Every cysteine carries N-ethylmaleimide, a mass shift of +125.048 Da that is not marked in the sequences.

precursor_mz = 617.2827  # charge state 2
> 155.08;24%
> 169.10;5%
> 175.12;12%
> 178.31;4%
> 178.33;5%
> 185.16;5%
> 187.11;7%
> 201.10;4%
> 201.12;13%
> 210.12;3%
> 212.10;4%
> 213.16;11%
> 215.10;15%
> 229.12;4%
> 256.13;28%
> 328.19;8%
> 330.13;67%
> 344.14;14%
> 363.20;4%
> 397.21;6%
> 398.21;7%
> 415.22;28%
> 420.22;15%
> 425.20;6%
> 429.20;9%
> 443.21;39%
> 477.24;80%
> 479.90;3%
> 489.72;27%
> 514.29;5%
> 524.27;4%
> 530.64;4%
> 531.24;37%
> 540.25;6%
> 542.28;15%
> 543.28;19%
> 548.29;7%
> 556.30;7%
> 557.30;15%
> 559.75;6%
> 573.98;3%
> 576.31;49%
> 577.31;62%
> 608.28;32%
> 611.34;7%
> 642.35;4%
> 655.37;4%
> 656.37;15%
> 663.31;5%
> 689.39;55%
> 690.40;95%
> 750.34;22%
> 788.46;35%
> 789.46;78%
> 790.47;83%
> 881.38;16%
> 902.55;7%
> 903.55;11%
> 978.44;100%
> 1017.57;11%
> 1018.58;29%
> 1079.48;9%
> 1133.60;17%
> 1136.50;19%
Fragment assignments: y(1) at 175.12, y(4) at 548.29, y(5) at 663.31, y(6) at 750.34, y(7) at 881.38, y(8) at 978.44, y(8)++ at 489.72, y(9) at 1079.48, y(9)++ at 540.25, y(10) at 1136.50, b(2) at 155.08, b(3) at 256.13, y(9)-H2O++ at 531.24, y(10)-H2O++ at 559.75, precursor-H2O++ at 608.28
Best candidate: PGTPMSDMLER
Estimated probability: 99%
Could also be: none
PTMs: none; Formula: C50H84N14O18S2; Backbone bonds with an ion: 8 of 10; Protein's organism: Rhodotorula toruloides; Stretches of unproven order: M8-E10

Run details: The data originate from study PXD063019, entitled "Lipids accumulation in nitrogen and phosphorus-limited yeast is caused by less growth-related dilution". Species in the dataset: Yarrowia lipolytica and Rhodotorula toruloides. Sample conditions: strain: IFO0880; material: cells; method: label-free data-dependent acquisition, Orbitrap Fusion Lumos. The enzyme used for digestion was trypsin. Fragmentation by HCD.